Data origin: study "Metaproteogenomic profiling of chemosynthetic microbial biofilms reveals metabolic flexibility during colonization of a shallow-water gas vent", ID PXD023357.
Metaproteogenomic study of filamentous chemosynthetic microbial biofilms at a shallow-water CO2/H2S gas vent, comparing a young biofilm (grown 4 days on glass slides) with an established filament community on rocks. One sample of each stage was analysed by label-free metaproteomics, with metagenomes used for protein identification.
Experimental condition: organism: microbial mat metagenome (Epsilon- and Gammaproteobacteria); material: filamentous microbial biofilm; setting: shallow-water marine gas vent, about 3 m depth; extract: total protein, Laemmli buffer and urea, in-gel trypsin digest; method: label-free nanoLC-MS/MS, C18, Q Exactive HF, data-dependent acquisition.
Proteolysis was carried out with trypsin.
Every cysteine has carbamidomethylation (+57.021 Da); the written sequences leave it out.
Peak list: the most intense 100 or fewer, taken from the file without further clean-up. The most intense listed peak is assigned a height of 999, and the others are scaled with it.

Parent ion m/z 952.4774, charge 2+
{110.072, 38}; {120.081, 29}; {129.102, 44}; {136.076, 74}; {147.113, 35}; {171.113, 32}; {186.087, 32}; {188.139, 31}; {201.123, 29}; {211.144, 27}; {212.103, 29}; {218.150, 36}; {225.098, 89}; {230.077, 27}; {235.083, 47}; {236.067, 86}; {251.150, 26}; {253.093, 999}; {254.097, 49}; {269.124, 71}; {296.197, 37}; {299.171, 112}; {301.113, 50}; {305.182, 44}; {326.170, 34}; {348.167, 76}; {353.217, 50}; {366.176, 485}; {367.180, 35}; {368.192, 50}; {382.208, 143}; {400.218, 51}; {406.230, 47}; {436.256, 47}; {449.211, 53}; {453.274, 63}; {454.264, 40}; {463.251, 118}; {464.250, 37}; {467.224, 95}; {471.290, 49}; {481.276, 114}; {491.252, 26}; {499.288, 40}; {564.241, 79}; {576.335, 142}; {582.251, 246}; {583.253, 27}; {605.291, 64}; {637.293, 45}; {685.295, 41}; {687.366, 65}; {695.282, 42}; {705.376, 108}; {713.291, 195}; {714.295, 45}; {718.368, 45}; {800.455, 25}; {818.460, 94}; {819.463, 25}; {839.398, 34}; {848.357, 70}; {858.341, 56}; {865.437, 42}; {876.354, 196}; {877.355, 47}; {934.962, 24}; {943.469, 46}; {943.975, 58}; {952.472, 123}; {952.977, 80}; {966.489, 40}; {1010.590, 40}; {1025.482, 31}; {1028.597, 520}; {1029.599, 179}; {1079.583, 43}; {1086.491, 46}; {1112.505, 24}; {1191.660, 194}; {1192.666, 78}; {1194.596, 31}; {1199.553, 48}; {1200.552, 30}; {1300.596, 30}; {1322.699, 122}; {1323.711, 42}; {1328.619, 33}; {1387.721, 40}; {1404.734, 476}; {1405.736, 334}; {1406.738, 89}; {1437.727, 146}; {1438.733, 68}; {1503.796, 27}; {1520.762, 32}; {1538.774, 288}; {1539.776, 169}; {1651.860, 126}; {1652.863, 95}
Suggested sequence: DHLTDMYPILELGTSAK
ID confidence: 99%
Lower-ranked matches: n/a
Modified residues: none
Formula: C84H134N20O28S
Theoretical neutral mass: 1902.9397 Da
Matched intensity: 71%
Bond coverage: 14 of 16
Neutral mass: 1902.940 Da
Order taken from the database: D1-H2, P8-I9
Peak identities:
- Imm-H, 110.072
- y1-H2O, 129.102
- Imm-Y, 136.076
- y1, 147.113
- int(LG), 171.113
- y2-NH3, 201.123
- int(PI), 211.144
- y2, 218.150
- a2, 225.098
- b2-H2O, 235.083
- int(HL), 251.150
- b2, 253.093
- b2 13C, 254.097
- y3, 305.182
- b3-H2O, 348.167
- b3, 366.176
- b3 13C, 367.180
- y4, 406.230
- b4-H2O, 449.211
- y5, 463.251
- y5 13C, 464.250
- b4, 467.224
- b5-H2O, 564.241
- y6, 576.335
- b5, 582.251
- b5 13C, 583.253
- a6, 685.295
- y7-H2O, 687.366
- b6-H2O, 695.282
- y7, 705.376
- b6, 713.291
- b6 13C, 714.295
- y8-H2O, 800.455
- y8, 818.460
- y8 13C, 819.463
- a7, 848.357
- b7-H2O, 858.341
- b7, 876.354
- b7 13C, 877.355
- prec-H2O++, 943.469
- prec-H2O++ 13C, 943.975
- prec++, 952.472
- prec++ 13C, 952.977
- y10-H2O, 1010.590
- y10, 1028.597
- y10 13C, 1029.599
- b9, 1086.491
- y11, 1191.660
- y11 13C, 1192.666
- y12, 1322.699
- y12 13C, 1323.711
- b11, 1328.619
- y13, 1437.727
- y13 13C, 1438.733
- y14-H2O, 1520.762
- y14, 1538.774
- y14 13C, 1539.776
- y15, 1651.860
- y15 13C, 1652.863